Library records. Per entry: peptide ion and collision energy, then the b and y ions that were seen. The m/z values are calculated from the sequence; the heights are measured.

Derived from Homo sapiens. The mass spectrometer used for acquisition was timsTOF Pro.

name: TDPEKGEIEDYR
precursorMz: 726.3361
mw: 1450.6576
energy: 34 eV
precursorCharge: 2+
mzs: [338.18, 757.34, 870.42, 881.40, 1009.49, 1114.49, 1138.54]
intensities: [582, 546, 70, 459, 349, 1000, 279]
ann: ["y2+", "b7+", "b8+", "y7+", "y8+", "b10+", "y9+"]

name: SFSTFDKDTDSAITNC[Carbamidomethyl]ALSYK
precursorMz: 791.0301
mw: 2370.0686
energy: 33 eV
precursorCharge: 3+
mzs: [235.11, 371.18, 397.21, 478.73, 510.29, 515.23, 535.27, 570.26, 572.74, 581.33, 616.26, 651.78, 685.28, 741.36, 758.84, 813.38, 815.87, 855.40, 895.88, 901.42, 928.40, 956.45, 974.95, 1025.48, 1029.45, 1068.99, 1069.53, 1140.57, 1142.53, 1227.60, 1231.51, 1302.55, 1342.63, 1415.63]
intensities: [395, 481, 590, 492, 688, 414, 410, 293, 1000, 188, 812, 312, 455, 478, 515, 207, 297, 639, 331, 410, 342, 677, 256, 361, 293, 368, 222, 147, 244, 124, 312, 357, 233, 86]
ann: ["b2+", "y6++", "y3+", "y8++", "y4+", "b9++", "y9++", "b5+", "b10++", "y5+", "b11++", "b12++", "b6+", "y6+", "b14++", "b7+", "b15++", "y7+", "b16++", "y16++", "b8+", "y8+", "y17++", "y18++", "b9+", "y19++", "y9+", "y10+", "y20++", "y11+", "b11+", "b12+", "y12+", "b13+"]

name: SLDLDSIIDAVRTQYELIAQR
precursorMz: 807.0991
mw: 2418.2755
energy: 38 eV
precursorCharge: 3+
mzs: [316.15, 429.23, 639.35, 938.52, 996.03, 1052.57, 1110.09]
intensities: [290, 270, 160, 307, 1000, 375, 328]
ann: ["b3+", "b4+", "y10++", "y16++", "y17++", "y18++", "y19++"]

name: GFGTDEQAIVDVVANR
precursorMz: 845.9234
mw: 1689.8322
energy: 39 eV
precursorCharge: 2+
mzs: [262.12, 289.16, 360.20, 363.17, 459.27, 478.19, 558.34, 607.24, 673.36, 735.29, 772.43, 806.33, 885.52, 919.42, 956.55, 1018.48, 1084.61, 1133.51, 1213.65, 1232.58, 1328.68, 1331.65, 1486.75]
intensities: [174, 86, 123, 104, 247, 67, 161, 90, 584, 129, 1000, 120, 344, 180, 510, 80, 161, 78, 218, 129, 154, 114, 134]
ann: ["b3+", "y2+", "y3+", "b4+", "y4+", "b5+", "y5+", "b6+", "y6+", "b7+", "y7+", "b8+", "y8+", "b9+", "y9+", "b10+", "y10+", "b11+", "y11+", "b12+", "y12+", "b13+", "y14+"]